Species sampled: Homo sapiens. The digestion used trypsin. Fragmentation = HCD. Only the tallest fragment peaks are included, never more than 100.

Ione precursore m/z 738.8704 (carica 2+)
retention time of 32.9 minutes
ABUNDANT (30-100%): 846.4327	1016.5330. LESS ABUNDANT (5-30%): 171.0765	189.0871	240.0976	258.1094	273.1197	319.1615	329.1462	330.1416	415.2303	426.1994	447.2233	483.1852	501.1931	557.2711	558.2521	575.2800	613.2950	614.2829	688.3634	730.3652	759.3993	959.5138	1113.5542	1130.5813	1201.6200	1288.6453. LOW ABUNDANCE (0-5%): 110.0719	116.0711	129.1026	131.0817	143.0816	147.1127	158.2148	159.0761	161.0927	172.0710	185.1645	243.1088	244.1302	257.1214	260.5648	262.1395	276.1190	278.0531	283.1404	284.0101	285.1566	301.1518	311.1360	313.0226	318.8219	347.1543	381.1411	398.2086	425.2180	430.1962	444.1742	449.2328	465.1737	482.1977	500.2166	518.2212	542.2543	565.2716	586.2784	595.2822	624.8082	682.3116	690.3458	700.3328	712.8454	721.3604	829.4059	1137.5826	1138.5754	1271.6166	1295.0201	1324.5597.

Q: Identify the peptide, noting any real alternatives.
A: STSANGISAIQQGDK
Probability: 0.99

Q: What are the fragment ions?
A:
147.1127	y1
262.1395	y2
319.1615	y3
447.2233	y4
575.2800	y5
688.3634	y6
759.3993	y7
846.4327	y8
959.5138	y9
1016.5330	y10
1130.5813	y11
1201.6200	y12
1288.6453	y13
189.0871	b2
276.1190	b3
347.1543	b4
518.2212	b6
129.1026	y1-H2O
244.1302	y2-H2O
301.1518	y3-H2O
430.1962	y4-NH3
557.2711	y5-H2O
558.2521	y5-NH3
829.4059	y8-NH3
1113.5542	y11-NH3
1271.6166	y13-NH3
171.0765	b2-H2O
258.1094	b3-H2O
329.1462	b4-H2O
444.1742	b5-NH3
501.1931	b6-NH3
613.2950	b7-H2O
614.2829	b7-NH3
700.3328	b8-H2O
161.0927	a2
131.0817	int. SA-CO
159.0761	int. SA
172.0710	int. NG
243.1088	int. ANG
273.1197	int. SAN
285.1566	int. NGI
330.1416	int. SANG

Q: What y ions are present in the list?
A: y1, y2, y3, y4, y5, y6, y7, y8, y9, y10, y11, y12 and y13.

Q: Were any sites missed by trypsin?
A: No site was missed.